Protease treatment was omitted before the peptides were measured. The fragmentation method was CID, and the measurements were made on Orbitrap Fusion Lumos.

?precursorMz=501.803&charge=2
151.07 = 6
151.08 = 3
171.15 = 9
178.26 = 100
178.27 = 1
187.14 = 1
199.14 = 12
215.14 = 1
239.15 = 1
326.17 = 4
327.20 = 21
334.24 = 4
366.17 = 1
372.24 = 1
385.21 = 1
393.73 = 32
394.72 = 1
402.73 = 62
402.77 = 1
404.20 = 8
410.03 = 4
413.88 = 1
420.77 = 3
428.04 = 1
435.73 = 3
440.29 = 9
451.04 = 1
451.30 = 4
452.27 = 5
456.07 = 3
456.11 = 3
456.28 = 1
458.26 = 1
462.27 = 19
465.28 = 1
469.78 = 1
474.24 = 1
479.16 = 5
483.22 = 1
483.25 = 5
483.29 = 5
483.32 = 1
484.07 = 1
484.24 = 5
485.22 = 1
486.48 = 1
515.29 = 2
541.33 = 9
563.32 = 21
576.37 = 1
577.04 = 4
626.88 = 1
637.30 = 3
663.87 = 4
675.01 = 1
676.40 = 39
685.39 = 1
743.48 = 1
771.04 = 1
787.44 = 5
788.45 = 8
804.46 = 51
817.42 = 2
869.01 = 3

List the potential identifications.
{"VVQITPAFK": 0.99}

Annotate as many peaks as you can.
462.27 y4 | 563.32 y5 | 676.40 y6 | 804.46 y7 | 402.73 y7²⁺ | 452.27 y8²⁺ | 199.14 b2 | 327.20 b3 | 440.29 b4 | 541.33 b5 | 787.44 y7-NH3 | 393.73 y7-H2O²⁺ | 171.15 a2 | 187.14 internal IT-CO | 215.14 internal IT

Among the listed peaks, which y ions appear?
y4, y5, y6, y7 and y8.

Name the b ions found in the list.
b2, b3, b4 and b5.

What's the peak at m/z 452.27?
Peak at m/z 452.27, assigned y8²⁺: the last 8 residues (VQITPAFK), charge 2+.

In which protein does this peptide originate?
Putative nucleotidyltransferase MAB21L1 (MAB21L1, Q13394), residues 167 to 175; the same sequence is also encoded elsewhere (other genes: 1).